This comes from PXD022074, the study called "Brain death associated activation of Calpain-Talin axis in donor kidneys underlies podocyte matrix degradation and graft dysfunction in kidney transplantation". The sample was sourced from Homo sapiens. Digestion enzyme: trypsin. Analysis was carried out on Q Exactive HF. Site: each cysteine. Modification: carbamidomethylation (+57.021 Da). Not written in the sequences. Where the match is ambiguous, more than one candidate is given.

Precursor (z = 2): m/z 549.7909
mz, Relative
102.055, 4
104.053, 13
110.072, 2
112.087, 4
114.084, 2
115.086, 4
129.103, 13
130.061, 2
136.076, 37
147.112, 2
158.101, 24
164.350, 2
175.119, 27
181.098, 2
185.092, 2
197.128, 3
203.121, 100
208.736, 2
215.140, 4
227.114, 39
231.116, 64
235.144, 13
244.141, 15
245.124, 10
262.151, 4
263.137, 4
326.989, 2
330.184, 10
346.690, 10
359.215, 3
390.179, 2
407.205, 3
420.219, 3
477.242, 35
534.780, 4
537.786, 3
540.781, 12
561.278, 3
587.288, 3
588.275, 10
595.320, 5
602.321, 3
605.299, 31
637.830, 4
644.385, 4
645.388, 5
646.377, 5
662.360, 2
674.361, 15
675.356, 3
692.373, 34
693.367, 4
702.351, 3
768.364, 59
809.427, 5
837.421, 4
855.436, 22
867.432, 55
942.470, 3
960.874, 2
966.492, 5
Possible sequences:
1. SRYPGLYSR - almost certain
Modified residues: none; Formula: C49H75N15O14; Calculated monoisotopic mass: 1097.5618 Da; Explained intensity: 33%; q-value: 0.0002; Protein's organism: Homo sapiens
Assigned peaks:
| m/z | ion |
|---|---|
| 112.087 | R-NH3 immonium |
| 136.076 | Y immonium |
| 175.119 | y1 |
| 227.114 | b2-NH3 |
| 244.141 | b2 |
| 245.124 | y2-NH3 |
| 262.151 | y2 |
| 346.690 | y6^2+ |
| 390.179 | b3-NH3 |
| 407.205 | b3 |
| 540.781 | parent-H2O^2+ |
| 561.278 | b5 |
| 595.320 | y5 |
| 674.361 | b6 |
| 692.373 | y6 |
| 809.427 | a7 |
| 837.421 | b7 |
| 855.436 | y7 |